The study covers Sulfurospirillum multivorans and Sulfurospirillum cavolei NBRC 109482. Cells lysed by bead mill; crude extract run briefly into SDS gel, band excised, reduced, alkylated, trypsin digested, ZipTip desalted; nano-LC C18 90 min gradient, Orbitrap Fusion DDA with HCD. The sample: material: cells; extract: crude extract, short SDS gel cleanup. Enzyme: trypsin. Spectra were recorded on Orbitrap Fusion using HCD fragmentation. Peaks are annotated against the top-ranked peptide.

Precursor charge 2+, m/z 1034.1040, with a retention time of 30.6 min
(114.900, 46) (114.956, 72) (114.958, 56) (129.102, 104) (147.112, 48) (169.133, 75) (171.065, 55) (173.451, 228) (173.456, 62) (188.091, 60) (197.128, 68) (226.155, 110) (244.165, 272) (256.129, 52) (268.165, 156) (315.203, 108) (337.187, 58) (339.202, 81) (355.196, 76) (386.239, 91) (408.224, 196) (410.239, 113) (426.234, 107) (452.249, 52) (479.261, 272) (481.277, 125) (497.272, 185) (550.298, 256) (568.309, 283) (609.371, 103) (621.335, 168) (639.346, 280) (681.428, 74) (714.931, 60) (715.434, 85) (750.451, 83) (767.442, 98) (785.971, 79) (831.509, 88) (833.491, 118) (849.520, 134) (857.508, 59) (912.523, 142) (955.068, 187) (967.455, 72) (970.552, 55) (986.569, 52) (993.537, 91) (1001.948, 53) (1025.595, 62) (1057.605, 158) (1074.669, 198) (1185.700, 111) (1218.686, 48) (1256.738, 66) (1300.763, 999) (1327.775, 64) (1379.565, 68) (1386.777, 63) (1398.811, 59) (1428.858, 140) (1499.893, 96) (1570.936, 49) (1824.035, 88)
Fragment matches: 147.11 (y1+ +K), 244.17 (y2+ +P), 315.20 (y3+ +A), 386.24 (y4+ +A), 681.43 (y7+ +PVV), 849.52 (y9+ +PA), 1074.67 (y11+ +PK), 1300.76 (y13+ +PE), 1428.86 (y14+ +K), 714.93 (y14++), 1499.89 (y15+ +A), 750.45 (y15++), 1570.94 (y16+ +A), 785.97 (y16++), 955.07 (y20++), 256.13 (b3+ +SAP), 355.20 (b4+ +V), 426.23 (b5+ +A), 497.27 (b6+ +A), 568.31 (b7+ +A), 639.35 (b8+ +A), 767.44 (b9+ +K), 993.54 (b11+ +PE), 1218.69 (b13+ +PK), 1386.78 (b15+ +PA), 1824.04 (b20+), 912.52 (b20++), 129.10 (y1-H2O+), 226.16 (y2-H2O+), 1185.70 (y12-H2O+), 337.19 (b4-H2O+), 408.22 (b5-H2O+), 479.26 (b6-H2O+), 550.30 (b7-H2O+), 621.34 (b8-H2O+), 1025.60 (prec-NH3++), 169.13 (internal-PV-CO), 197.13 (internal-PV), 268.17 (internal-APV), 339.20 (internal-APVA), 410.24 (internal-PVAAA), 452.25 (internal-KPEP), 481.28 (internal-PVAAAA), 715.43 (y14++ iso1)
Best candidate: SAPVAAAAKPEPKPAPVVAAPK
Reliability: 99%
Monoisotopic mass: 2066.1888 Da
Error: +2.2 ppm
Protein match: Outer membrane peptidoglycan-binding protein (SMUL_2633, A0AA86ANZ5)
Residues: 175-196
Observed mass: 2066.193 Da